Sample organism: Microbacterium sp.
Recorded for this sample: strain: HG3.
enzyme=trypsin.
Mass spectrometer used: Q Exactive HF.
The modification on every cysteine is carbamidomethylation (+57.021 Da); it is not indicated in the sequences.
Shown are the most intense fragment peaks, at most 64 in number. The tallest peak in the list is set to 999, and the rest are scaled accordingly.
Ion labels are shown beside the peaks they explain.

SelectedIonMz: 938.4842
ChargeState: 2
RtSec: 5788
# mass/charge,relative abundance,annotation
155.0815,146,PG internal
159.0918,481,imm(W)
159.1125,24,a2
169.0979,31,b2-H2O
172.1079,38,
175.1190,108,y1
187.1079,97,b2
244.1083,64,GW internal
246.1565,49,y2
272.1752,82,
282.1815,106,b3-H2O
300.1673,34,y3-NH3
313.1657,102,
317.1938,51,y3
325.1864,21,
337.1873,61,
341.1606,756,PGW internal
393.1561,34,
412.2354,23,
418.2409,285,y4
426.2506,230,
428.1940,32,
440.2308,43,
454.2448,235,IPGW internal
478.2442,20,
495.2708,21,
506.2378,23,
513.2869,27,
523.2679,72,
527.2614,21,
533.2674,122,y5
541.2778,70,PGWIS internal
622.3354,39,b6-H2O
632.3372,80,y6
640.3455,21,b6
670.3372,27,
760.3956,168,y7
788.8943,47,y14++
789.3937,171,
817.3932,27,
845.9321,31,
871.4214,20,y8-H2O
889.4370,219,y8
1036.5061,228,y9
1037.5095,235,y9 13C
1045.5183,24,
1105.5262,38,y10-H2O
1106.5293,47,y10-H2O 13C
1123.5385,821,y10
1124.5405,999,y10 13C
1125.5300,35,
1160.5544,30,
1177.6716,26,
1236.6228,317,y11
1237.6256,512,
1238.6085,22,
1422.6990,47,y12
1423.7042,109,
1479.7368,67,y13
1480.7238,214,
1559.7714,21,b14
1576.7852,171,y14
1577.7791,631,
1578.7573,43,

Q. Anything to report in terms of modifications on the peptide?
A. None to report.

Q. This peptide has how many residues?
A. 17 amino acid residues.

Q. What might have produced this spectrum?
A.
* VSIPGWISFEQVDTAAR [near certain]